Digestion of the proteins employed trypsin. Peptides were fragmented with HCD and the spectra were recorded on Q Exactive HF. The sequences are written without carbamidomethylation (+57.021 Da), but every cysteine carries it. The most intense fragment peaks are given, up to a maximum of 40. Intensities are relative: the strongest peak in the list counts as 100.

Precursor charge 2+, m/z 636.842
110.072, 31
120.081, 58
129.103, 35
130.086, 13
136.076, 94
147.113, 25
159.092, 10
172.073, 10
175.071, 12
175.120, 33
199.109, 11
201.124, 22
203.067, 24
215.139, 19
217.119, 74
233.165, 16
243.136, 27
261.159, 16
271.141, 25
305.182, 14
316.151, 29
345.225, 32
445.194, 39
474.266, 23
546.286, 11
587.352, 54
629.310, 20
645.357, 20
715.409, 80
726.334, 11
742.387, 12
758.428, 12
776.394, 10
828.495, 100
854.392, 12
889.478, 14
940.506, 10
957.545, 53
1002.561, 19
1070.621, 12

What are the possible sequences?
SDLELQIEGLR
Match confidence: firm, 99%

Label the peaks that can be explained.
175.120	y1 +R
345.225	y3 +GL
474.266	y4 +E
587.352	y5 +I
715.409	y6 +Q
828.495	y7 +L
957.545	y8 +E
1070.621	y9 +L
203.067	b2 +SD
316.151	b3 +L
445.194	b4 +E
940.506	y8-NH3
175.071	a2
215.139	int(LE-CO)
243.136	int(LE)

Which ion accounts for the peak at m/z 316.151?
m/z 316.151: b3, the first 3 residues (SDL), charge 1+.

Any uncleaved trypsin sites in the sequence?
Missed sites: 0.

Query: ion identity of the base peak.
mz=828.495; ion=y7; description=the last 7 residues (LQIEGLR), charge 1+